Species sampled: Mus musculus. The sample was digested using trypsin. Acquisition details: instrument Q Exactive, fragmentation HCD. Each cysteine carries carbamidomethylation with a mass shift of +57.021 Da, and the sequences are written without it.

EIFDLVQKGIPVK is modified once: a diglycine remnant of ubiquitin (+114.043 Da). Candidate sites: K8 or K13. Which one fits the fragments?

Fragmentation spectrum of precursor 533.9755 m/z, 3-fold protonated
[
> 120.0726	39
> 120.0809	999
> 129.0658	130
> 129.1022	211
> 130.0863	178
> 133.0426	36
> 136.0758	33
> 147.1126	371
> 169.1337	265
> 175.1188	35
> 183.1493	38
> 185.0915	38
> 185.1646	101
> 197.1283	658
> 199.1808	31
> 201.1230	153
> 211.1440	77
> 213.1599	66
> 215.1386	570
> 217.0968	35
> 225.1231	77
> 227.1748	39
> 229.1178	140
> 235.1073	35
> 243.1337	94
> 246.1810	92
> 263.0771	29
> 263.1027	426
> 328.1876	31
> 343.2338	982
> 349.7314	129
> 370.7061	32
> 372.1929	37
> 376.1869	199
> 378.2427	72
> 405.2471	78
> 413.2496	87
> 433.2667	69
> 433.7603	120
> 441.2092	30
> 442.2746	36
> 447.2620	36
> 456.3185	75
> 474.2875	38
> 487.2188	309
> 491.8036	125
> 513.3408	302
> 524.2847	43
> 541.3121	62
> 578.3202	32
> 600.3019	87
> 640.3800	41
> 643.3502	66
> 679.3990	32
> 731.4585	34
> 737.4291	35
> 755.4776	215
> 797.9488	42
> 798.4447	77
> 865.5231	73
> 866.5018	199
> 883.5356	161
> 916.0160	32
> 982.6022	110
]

Placement on K8 fits y1 at 147.1126, y3 at 343.2338 and y5 at 513.3408; placement on K13 does not. The modification is placed on K8, which gives EIFDLVQK[+114.0429]GIPVK.

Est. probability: 99%
Fragment matches: 120.08 [imm F]; 129.10 [y1-H2O]; 130.09 [y1-NH3]; 147.11 [y1]; 169.13 [int. PV-CO]; 183.15 [int. IP-CO]; 185.16 [int. LV-CO]; 197.13 [int. PV]; 201.12 [int. DL-CO]; 211.14 [int. IP]; 213.16 [int. LV]; 215.14 [a2]; 225.12 [b2-H2O]; 229.12 [int. DL]; 235.11 [int. FD-CO]; 243.13 [b2]; 246.18 [y2]; 263.10 [int. FD]; 328.19 [int. DLV]; 343.23 [y3]; 372.19 [b3-H2O]; 376.19 [int. IFD]; 378.24 [y6^2]; 413.25 [int. K[+114.0429]GI]; 433.76 [y7-NH3^2]; 442.27 [y7^2]; 456.32 [y4]; 487.22 [b4-H2O]; 491.80 [y8^2]; 513.34 [y5]; 541.31 [int. QK[+114.0429]GI]; 600.30 [b5-H2O]; 679.40 [y11^2]; 755.48 [y6]; 866.50 [y7-NH3]; 883.54 [y7]; 982.60 [y8]